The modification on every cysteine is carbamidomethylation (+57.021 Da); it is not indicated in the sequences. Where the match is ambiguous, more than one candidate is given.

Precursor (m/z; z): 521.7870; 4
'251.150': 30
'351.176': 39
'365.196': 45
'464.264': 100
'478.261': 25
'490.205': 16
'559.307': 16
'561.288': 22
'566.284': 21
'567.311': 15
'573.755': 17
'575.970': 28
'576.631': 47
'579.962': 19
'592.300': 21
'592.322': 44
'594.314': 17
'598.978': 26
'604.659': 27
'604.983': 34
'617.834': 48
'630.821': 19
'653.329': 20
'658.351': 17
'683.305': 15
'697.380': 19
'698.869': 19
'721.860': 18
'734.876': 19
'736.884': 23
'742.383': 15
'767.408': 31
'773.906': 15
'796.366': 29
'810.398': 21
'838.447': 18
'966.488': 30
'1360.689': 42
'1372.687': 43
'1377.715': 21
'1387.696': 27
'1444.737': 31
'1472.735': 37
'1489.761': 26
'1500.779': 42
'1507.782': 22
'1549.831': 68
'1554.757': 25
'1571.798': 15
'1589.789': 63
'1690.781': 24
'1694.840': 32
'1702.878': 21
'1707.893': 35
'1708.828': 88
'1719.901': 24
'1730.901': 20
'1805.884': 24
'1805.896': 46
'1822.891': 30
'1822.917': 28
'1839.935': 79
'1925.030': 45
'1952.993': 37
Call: IHNVAGVCHRDLKPQNLL
How sure: 99%
Other contenders: none close
Modifications: only the fixed ones
Molecular formula: C90H150N30O25S
Precursor error: +3.8 ppm
Explained intensity: 38%
Bonds covered: 11 of 17
Labelled peaks: 697.380 is y(11)++; 1549.831 is y(13); 1719.901 is y(15); 251.150 is b(2); 365.196 is b(3); 464.264 is b(4); 592.322 is b(6); 1372.687 is b(12); 1500.779 is b(13); 575.970 is b(15)+++; 1839.935 is b(16); 1952.993 is b(17); 567.311 is y(5)-NH3; 1702.878 is y(15)-NH3; 742.383 is b(13)-NH3++; 1707.893 is b(15)-H2O; 1822.917 is b(16)-NH3; 1925.030 is a(17); 351.176 is internal-HNV

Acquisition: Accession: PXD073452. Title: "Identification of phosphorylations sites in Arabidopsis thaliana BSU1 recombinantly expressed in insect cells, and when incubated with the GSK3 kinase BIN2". The material is from Arabidopsis thaliana. Enzymatic digestion was performed using chymotrypsin.